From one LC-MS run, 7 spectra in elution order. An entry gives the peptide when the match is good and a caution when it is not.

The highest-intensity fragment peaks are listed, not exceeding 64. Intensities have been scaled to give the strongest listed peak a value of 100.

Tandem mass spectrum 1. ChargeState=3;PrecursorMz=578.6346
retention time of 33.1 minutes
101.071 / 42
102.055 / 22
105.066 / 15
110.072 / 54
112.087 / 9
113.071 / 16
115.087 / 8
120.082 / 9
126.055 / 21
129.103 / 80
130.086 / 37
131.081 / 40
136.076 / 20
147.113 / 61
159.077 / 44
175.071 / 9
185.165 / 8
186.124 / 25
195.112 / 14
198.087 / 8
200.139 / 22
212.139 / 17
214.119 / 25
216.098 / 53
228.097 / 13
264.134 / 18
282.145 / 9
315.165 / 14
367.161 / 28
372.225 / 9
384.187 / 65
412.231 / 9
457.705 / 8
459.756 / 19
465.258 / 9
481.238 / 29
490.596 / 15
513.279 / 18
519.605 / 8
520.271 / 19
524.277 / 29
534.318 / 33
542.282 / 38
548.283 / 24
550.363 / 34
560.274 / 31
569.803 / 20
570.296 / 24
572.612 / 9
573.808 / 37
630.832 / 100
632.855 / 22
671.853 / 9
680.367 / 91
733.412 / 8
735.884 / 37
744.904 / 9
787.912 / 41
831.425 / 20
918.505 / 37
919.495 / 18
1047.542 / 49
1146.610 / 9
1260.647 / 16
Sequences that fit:
1. ASSQVNVEGQSRLTEK picked at isotope +1: 99%
Ions assigned: 101.071 (imm(Q)) | 102.055 (imm(E)) | 112.087 (imm(R-17)) | 129.103 (y1-18) | 130.086 (y1-17) | 131.081 (a2) | 147.113 (y1) | 159.077 (b2) | 175.071 (int. SS) | 186.124 (int. VN-28) | 198.087 (int. SQ-18) | 214.119 (int. VN) | 216.098 (int. SQ) | 228.097 (b3-18) | 315.165 (int. SQV) | 459.756 (y8^2) | 524.277 (y9^2) | 573.808 (y10^2) | 630.832 (y11^2) | 671.853 (y12-17^2) | 680.367 (y12^2) | 733.412 (y6) | 735.884 (y13-17^2) | 787.912 (y14^2) | 831.425 (y15^2) | 918.505 (y8) | 1047.542 (y9) | 1146.610 (y10) | 1260.647 (y11)

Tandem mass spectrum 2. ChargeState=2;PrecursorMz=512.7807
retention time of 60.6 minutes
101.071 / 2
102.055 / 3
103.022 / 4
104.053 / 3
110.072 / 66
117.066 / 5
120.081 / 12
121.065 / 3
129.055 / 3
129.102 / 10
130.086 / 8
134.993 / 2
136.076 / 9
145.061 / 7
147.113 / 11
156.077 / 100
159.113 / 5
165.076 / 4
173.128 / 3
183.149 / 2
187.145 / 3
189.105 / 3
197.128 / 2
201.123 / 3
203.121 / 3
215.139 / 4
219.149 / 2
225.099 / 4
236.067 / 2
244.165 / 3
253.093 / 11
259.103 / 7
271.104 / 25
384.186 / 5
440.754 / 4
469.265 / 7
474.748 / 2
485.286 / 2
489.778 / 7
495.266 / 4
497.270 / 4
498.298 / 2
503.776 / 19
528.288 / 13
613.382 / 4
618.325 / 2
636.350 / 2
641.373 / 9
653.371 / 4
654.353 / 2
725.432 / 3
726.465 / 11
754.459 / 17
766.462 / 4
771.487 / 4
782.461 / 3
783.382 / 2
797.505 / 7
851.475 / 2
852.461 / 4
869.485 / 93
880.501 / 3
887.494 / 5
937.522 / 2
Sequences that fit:
1. SGNLRILDH: 99%
Ions assigned: 110.072 (imm(H)) | 117.066 (a2) | 145.061 (b2) | 156.077 (y1) | 253.093 (y2-18) | 259.103 (b3) | 271.104 (y2) | 384.186 (y3) | 440.754 (y7^2) | 469.265 (y8^2) | 497.270 (y4) | 503.776 (prec-18^2) | 528.288 (b5) | 613.382 (a6) | 636.350 (y5-17) | 641.373 (b6) | 653.371 (y5) | 726.465 (a7) | 754.459 (b7) | 766.462 (y6) | 851.475 (b8-18) | 852.461 (b8-17) | 869.485 (b8) | 880.501 (y7) | 937.522 (y8)

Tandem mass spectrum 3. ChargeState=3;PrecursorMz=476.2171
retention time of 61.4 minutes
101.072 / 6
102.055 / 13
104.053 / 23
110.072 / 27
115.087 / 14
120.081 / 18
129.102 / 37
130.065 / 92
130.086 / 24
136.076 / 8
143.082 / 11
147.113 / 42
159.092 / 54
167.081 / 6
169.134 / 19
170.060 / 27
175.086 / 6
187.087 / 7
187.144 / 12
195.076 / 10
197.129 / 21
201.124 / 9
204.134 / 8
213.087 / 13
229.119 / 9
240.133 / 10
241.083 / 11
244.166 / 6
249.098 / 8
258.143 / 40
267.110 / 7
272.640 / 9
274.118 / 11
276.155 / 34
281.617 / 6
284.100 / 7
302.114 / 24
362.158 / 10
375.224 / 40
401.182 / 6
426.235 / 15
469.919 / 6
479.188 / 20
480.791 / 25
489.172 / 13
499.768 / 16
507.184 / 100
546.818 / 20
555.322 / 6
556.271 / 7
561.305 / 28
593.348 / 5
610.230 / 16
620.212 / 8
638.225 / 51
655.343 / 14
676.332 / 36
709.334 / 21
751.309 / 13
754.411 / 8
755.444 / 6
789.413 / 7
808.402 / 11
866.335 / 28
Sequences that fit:
1. EEE(-h2o)HMIDWVEK: 35%
2. EE(-h2o)EHMIDWVEK: 25%
3. E(-h2o)EEHMIDWVEK: 25%
Ions assigned (top candidate): 102.055 (a1) | 104.053 (imm(M)) | 110.072 (imm(H)) | 129.102 (y1-18) | 130.086 (y1-17) | 147.113 (y1) | 159.092 (imm(W)) | 201.124 (int. ID-28) | 229.119 (int. ID) | 241.083 (b2-18) | 249.098 (int. E(-h2o)H) | 258.143 (y2-18) | 272.640 (y4-17^2) | 274.118 (int. DW-28) | 276.155 (y2) | 302.114 (int. DW) | 375.224 (y3) | 401.182 (int. DWV) | 479.188 (a4) | 489.172 (b4-18) | 507.184 (b4) | 561.305 (y4) | 610.230 (a5) | 620.212 (b5-18) | 638.225 (b5) | 676.332 (y5) | 751.309 (b6) | 789.413 (y6) | 866.335 (b7)

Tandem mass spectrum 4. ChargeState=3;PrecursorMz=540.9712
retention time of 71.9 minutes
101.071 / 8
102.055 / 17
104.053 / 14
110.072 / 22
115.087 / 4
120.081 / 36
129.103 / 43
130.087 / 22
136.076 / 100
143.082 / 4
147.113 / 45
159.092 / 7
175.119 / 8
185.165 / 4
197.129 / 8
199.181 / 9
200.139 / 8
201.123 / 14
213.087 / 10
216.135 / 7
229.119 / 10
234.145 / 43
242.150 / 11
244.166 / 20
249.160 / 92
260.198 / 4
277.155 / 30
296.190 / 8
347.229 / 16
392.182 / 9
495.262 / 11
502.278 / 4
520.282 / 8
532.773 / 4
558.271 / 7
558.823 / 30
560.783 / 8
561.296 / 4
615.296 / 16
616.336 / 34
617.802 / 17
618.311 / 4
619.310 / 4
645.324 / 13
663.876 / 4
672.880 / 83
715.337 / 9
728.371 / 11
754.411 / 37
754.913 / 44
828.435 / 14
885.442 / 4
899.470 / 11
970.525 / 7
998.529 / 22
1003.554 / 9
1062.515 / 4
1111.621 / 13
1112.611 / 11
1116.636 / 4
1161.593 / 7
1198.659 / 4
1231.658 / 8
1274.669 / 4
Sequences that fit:
1. IYIDIADRSQVLSK: 99%
Ions assigned: 101.071 (imm(Q)) | 129.103 (y1-18) | 130.087 (y1-17) | 136.076 (imm(Y)) | 147.113 (y1) | 201.123 (int. LS) | 216.135 (y2-18) | 229.119 (int. ID) | 234.145 (y2) | 249.160 (a2) | 277.155 (b2) | 347.229 (y3) | 392.182 (int. YID) | 502.278 (y9^2) | 558.823 (y10^2) | 616.336 (y11^2) | 663.876 (y12-18^2) | 672.880 (y12^2) | 754.411 (y13^2) | 754.913 (y13^2 isotope) | 1003.554 (y9) | 1116.636 (y10) | 1231.658 (y11) | 1274.669 (b11)

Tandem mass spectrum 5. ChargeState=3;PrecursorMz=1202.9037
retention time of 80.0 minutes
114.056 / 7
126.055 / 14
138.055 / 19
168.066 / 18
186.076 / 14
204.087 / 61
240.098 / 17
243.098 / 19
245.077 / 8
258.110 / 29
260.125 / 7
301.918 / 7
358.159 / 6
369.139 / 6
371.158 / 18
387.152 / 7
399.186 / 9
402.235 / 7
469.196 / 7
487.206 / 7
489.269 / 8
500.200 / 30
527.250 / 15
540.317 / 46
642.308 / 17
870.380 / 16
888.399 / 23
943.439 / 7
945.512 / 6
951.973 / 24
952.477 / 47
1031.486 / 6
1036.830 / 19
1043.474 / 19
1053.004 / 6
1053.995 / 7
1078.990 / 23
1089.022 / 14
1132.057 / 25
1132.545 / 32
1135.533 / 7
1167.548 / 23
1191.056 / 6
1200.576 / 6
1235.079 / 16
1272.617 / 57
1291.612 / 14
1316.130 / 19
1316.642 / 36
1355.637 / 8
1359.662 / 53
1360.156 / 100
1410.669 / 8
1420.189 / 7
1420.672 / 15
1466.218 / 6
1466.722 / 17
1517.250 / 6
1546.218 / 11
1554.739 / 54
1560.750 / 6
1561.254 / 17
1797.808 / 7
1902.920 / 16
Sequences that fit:
1. EDLESTNVSSPLASASDPAAESSPYRPQMVSPASK picked at isotope +1: 65%
2. EDLESTN(deam)VSSPLASASDPAAESSPYRPQMVSPASK: 25%
Ions assigned (top candidate): 245.077 (b2) | 358.159 (b3) | 371.158 (int. ASDP) | 402.235 (y4) | 469.196 (b4-18) | 487.206 (b4) | 489.269 (y5) | 870.380 (b8-18) | 888.399 (b8) | 951.973 (y18^2) | 952.477 (y18^2 isotope) | 1053.004 (y20^2) | 1167.548 (y23^2) | 1272.617 (b12) | 1316.130 (y26^2) | 1316.642 (y26^2 isotope) | 1359.662 (y27^2) | 1360.156 (y27^2 isotope) | 1466.218 (y29^2) | 1466.722 (y29^2 isotope) | 1902.920 (y18)

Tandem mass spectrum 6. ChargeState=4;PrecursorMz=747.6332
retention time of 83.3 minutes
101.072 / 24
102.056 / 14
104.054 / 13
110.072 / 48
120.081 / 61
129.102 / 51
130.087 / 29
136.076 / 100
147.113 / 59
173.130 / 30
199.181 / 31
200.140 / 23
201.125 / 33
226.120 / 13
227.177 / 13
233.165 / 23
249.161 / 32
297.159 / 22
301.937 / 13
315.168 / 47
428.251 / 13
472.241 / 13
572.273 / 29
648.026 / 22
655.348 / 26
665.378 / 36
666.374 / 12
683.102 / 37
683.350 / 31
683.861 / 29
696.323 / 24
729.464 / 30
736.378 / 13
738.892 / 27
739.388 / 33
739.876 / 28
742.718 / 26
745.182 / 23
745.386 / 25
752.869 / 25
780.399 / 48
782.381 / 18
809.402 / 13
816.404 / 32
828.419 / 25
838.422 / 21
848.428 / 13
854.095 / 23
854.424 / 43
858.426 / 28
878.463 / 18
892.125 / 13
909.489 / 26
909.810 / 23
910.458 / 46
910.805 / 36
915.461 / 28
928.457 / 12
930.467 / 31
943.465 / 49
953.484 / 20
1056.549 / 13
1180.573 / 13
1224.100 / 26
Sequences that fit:
1. ISNLLSDYGYHLRGNEVLYN(deam)GFTGRK: 90%
Ions assigned: 102.056 (imm(E)) | 110.072 (imm(H)) | 120.081 (imm(F)) | 129.102 (y1-18) | 130.087 (y1-17) | 136.076 (imm(Y)) | 147.113 (y1) | 173.130 (a2) | 201.125 (b2) | 297.159 (b3-18) | 315.168 (b3) | 428.251 (b4) | 472.241 (y8^2) | 665.378 (y6) | 780.399 (y7) | 816.404 (y21^3) | 854.095 (y22^3) | 854.424 (y22^3 isotope) | 943.465 (y8) | 1056.549 (y9) | 1180.573 (y20^2) | 1224.100 (y21^2)

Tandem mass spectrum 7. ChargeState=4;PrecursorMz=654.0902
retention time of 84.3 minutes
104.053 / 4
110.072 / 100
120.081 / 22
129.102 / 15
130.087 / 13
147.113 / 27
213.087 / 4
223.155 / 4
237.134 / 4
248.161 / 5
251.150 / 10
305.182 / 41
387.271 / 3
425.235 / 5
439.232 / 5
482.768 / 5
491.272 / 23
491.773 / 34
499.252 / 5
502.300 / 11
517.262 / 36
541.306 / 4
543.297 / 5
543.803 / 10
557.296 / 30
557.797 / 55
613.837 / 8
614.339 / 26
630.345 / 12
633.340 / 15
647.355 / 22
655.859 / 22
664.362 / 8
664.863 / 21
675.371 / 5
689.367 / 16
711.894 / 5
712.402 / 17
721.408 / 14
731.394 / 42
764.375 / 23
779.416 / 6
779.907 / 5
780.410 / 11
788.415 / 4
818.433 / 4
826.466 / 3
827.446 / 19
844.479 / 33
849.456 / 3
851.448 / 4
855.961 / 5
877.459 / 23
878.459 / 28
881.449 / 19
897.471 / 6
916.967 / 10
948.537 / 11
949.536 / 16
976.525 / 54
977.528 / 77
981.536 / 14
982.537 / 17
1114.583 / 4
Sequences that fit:
1. EGLHREGRIETVPTADAFMDLVR picked at isotope +1: 90%
Ions assigned: 104.053 (imm(M)) | 110.072 (imm(H)) | 120.081 (imm(F)) | 387.271 (y3) | 502.300 (y4) | 633.340 (y5) | 689.367 (b12^2) | 779.416 (b14-18^2) | 779.907 (b14-17^2) | 780.410 (y6) | 788.415 (b14^2) | 851.448 (y7) | 881.449 (b16^2) | 916.967 (b17^2)

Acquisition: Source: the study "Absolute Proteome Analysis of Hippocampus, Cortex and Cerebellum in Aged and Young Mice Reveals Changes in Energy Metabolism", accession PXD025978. Organism: Mus musculus. The peptides come from proteins digested with trypsin. Instrument = Q Exactive HF; fragmentation = HCD.